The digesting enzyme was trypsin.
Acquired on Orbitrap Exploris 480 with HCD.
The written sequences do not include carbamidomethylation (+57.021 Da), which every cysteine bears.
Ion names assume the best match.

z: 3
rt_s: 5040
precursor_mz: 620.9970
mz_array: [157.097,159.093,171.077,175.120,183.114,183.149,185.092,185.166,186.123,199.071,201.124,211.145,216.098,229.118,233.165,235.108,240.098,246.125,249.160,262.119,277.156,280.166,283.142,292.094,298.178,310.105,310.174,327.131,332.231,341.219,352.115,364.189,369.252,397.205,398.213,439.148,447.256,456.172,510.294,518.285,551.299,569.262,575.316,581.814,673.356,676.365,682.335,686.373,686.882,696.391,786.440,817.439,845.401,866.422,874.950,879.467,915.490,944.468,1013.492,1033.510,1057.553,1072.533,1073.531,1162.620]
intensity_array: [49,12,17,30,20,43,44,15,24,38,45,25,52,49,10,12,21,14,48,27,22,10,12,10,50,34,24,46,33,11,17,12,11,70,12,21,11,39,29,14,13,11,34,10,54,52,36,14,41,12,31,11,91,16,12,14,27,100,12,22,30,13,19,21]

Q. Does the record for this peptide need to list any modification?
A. No modification to report.

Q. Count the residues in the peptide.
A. 17 residues in total.

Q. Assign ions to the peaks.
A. 201.124 -> a(2), 229.118 -> b(2), 332.231 -> y(3), 447.256 -> y(4), 518.285 -> y(5), 569.262 -> b(5)-H2O, 575.316 -> y(6), 676.365 -> y(7), 686.373 -> y(13)(2+), 1033.510 -> y(10), 1072.533 -> b(9)

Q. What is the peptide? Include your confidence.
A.
1. LDFNPLKDELTGADGKK - 0.99

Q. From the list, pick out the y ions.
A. y3, y4, y5, y6, y7, y10 and y13.

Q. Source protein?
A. Aconitate hydratase, mitochondrial (A0A8R1WL36), residues 511 to 527.